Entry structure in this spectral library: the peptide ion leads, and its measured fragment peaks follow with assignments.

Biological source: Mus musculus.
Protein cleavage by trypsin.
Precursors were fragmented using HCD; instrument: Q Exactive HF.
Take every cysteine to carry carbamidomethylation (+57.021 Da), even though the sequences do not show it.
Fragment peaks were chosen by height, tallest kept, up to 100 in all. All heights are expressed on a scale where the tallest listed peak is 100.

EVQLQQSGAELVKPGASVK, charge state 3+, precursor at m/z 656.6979
101.071[58] imm(Q); 102.055[7] a1; 103.022[7]; 115.039[6]
118.998[6]; 120.081[6]; 129.066[14] internal GA; 129.102[27] y1-H2O
130.086[6] y1-NH3; 131.070[7]; 134.993[7]; 146.063[6]
147.113[15] y1; 160.042[11]; 176.019[29]; 178.053[33]
183.112[45]; 194.030[17]; 197.128[21]; 201.123[66] a2
203.019[12]; 210.025[31]; 211.107[34] b2-H2O; 212.041[26]
214.155[13] internal QL-CO; 216.097[8] internal QS; 225.122[14]; 227.175[4]
228.134[13] internal VQ; 229.117[14] b2; 234.995[6]; 239.113[4]
240.098[9]; 242.149[27] internal QL; 246.181[6] y2; 257.123[14] internal QQ
260.041[11]; 276.018[6]; 283.175[5] internal KPG; 311.171[6]
327.128[7]; 333.214[5] y3; 339.165[100] b3-H2O; 345.141[5] internal SGAE
352.198[6]; 353.182[17]; 357.176[36] b3; 369.215[5]
370.208[11] internal QLQ; 371.192[6] internal GAEL; 384.155[5]; 407.226[5]
412.220[5] internal PGASV; 424.256[5]; 452.251[8] b4-H2O; 455.189[8]
456.168[4]; 458.222[6]; 470.264[8] b4; 486.291[9]
488.294[10]; 531.231[6]; 540.312[12] y6-H2O; 556.811[5]
557.311[5]; 558.323[73] y6; 569.257[4]; 574.992[5]
578.337[7] y12^2; 621.857[14] y13^2; 647.847[5]; 654.383[6]
667.312[5]; 668.326[4]; 676.876[9] y14-H2O^2; 677.370[20] y14-NH3^2
685.876[12] y14^2; 686.416[40] y7; 697.320[6]; 732.885[9]
740.900[15] y15-H2O^2; 741.404[24] y15-NH3^2; 749.914[14] y15^2; 780.894[8]
785.482[21] y8; 806.448[10] y16^2; 825.367[4]; 830.449[4]
861.973[4] y17-NH3^2; 862.473[5] y17-NH3^2 iso1; 870.485[4] y17^2; 898.574[18] y9
907.419[5]; 1027.613[14] y10; 1113.623[4]; 1155.674[9] y12
1242.699[16] y13; 1243.684[6]; 1353.730[4] y14-NH3; 1370.750[7] y14
Confidence in the match: confident, 99%

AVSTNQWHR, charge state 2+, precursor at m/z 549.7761
102.054[5]; 105.066[23]; 107.048[5]; 110.071[94] imm(H)
120.080[6]; 129.053[12]; 129.065[7]; 129.102[100]
130.086[18]; 131.069[17]; 131.080[5]; 133.043[10]
136.075[42]; 143.080[5]; 143.117[84] a2; 147.100[5]
147.113[21]; 149.081[14]; 156.076[20]; 157.061[12]
159.113[7]; 160.040[5]; 166.059[5]; 171.112[32] b2
175.119[39] y1; 178.053[20]; 184.069[6]; 185.092[10]
187.105[5]; 187.143[46]; 188.070[26]; 210.025[7]
215.138[13]; 220.072[5]; 223.107[10]; 233.092[18]
237.133[9]; 239.113[10]; 241.125[6]; 244.090[5]
248.069[9]; 248.160[10]; 249.160[5]; 252.105[6]
256.128[19]; 258.141[5] b3; 261.084[6]; 267.109[10]
272.171[33]; 275.117[6]; 278.142[9]; 302.112[9]
312.176[18] y2; 319.135[7]; 320.121[15]; 327.165[14]
329.122[6]; 336.201[13]; 347.131[5]; 348.116[5]
349.206[9]; 353.227[58]; 396.228[7]; 421.205[5] y6^2
438.206[5]; 443.716[10]; 449.214[13]; 464.721[13] y7^2
468.246[5]; 486.268[8]; 498.258[13] y3; 501.248[35]
533.233[8]; 626.315[12] y4; 628.297[5]; 641.001[7]
641.319[7]; 645.333[11]; 656.308[7]; 702.347[19]
706.334[5]; 710.847[6]; 731.369[13]; 738.351[5]
740.358[20] y5; 741.343[7]; 754.377[5]; 758.329[40]
773.389[12]; 799.381[5]; 841.402[15] y6; 842.385[6]
844.434[8]; 883.434[10]; 884.408[6]; 886.428[14]
893.396[5]; 911.387[7]; 928.435[71] y7; 1045.498[5]
Confidence in the match: confident, 99%

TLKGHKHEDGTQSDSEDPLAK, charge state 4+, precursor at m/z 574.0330
101.071[24] imm(Q); 102.055[17] imm(E); 107.927[6]; 110.072[17] imm(H)
113.060[21]; 119.070[12]; 129.055[46]; 129.102[86] y1-H2O
130.087[16] y1-NH3; 131.070[86]; 147.113[19] y1; 149.081[73]
157.086[12]; 159.092[8]; 167.091[14]; 170.502[6]
175.071[10]; 175.097[7]; 175.119[23]; 181.061[10]
183.113[7]; 187.097[11]; 187.144[51] a2; 189.088[8]
199.071[8]; 200.102[6]; 200.140[16] y2-H2O; 202.083[7]
203.068[15]; 203.091[16]; 205.108[36]; 215.141[7] b2
218.149[42] y2; 223.117[44]; 234.920[6]; 241.129[20]
259.118[12]; 277.128[14]; 279.145[20]; 282.182[6] internal PLA
297.156[24]; 303.180[9]; 315.165[10]; 326.171[7] internal DPL
331.231[7] y3; 351.167[9]; 353.181[10]; 389.202[12]
405.018[7]; 428.286[100] y4; 445.230[10]; 463.239[8]
501.256[7]; 504.282[10]; 537.279[17]; 543.312[32] y5
545.743[8]; 554.747[36]; 556.290[7]; 557.154[6]
593.814[9]; 602.814[8] b11^2; 603.308[7]; 611.313[27]
617.366[9]; 619.384[7]; 672.357[21] y6; 681.320[7]
718.414[9]; 740.377[6]; 759.388[60] y7; 826.365[7]
874.413[19] y8; 906.471[11]; 961.459[13] y9; 980.509[11]
1768.614[7]
Confidence in the match: confident, 99%